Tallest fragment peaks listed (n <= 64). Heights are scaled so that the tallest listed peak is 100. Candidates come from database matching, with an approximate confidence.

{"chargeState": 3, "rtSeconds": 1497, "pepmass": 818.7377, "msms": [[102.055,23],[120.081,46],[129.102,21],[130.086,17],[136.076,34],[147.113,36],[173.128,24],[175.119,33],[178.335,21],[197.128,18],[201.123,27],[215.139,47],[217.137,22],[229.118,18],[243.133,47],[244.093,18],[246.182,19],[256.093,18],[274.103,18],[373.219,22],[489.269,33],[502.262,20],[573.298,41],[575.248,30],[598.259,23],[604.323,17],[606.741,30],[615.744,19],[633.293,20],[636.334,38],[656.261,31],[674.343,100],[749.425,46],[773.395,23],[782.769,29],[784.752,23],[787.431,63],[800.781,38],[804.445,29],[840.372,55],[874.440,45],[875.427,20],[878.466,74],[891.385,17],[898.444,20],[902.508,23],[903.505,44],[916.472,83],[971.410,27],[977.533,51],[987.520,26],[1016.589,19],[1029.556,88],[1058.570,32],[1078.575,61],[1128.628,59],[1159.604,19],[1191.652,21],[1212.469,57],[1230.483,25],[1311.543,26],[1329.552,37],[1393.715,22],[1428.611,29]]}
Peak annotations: 147.11 [y1], 246.18 [y2], 489.27 [y4], 636.33 [y5], 749.43 [y6], 878.47 [y7], 977.53 [y8], 1078.58 [y9], 1191.65 [y10], 243.13 [b2], 891.39 [b8], 129.10 [y1-H2O], 130.09 [y1-NH3], 215.14 [a2], 256.09 [int(GSE-H2O)], 274.10 [int(GSE)], 102.06 [imm E], 120.08 [imm F]
Rank 1: LEN[+0.9840]GEEFAVGSELTVELFNEVK
Confidence: 0.85
PTMs: deamidation on N3
Elemental formula: C109H168N24O40
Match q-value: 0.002
Source protein: Large ribosomal subunit protein uL3 (rplC, Q9KNY4)
Neutral mass: 2453.191 Da

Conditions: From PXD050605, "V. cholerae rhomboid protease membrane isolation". Sampled organism(s): Vibrio cholerae O1 biovar El Tor str. N16961. Sample conditions: strain: N16961; material: membrane fraction; fraction: gel band 10. Proteins were cut into peptides with trypsin. Source instrument: Orbitrap Fusion Lumos.